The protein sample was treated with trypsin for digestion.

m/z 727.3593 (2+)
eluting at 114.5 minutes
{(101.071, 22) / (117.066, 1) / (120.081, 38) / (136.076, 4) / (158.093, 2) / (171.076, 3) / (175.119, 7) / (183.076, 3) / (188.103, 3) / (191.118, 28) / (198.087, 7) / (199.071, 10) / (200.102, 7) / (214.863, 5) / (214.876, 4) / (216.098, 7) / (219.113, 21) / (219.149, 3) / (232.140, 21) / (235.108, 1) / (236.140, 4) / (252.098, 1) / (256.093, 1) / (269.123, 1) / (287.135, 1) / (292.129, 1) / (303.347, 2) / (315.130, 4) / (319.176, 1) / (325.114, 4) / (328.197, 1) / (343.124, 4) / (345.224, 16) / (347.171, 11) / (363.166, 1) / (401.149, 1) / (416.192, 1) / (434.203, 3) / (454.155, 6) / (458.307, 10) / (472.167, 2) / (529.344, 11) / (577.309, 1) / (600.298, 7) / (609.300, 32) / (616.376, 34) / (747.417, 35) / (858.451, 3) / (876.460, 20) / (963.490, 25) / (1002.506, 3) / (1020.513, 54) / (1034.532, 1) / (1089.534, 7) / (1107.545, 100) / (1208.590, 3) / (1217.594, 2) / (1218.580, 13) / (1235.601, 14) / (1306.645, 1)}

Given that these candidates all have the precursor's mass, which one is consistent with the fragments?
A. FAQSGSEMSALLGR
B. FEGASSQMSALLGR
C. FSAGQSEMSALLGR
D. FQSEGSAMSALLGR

Choice A (FAQSGSEMSALLGR).

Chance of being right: 99%
Ions assigned:
175.119	y(1) +R
232.140	y(2) +G
345.224	y(3) +L
458.307	y(4) +L
529.344	y(5) +A
616.376	y(6) +S
747.417	y(7) +M
876.460	y(8) +E
963.490	y(9) +S
1020.513	y(10) +G
1107.545	y(11) +S
1235.601	y(12) +Q
1306.645	y(13) +A
219.113	b(2) +FA
347.171	b(3) +Q
434.203	b(4) +S
158.093	y(1)-17
328.197	y(3)-17
858.451	y(8)-18
1002.506	y(10)-18
1089.534	y(11)-18
1217.594	y(12)-18
1218.580	y(12)-17
609.300	y(12)-18^2
416.192	b(4)-18
191.118	a(2)
319.176	a(3)
188.103	internal QS-28
198.087	internal QS-18
200.102	internal AQ
216.098	internal QS
269.123	internal AQS-18
287.135	internal AQS
101.071	Imm-Q
120.081	Imm-F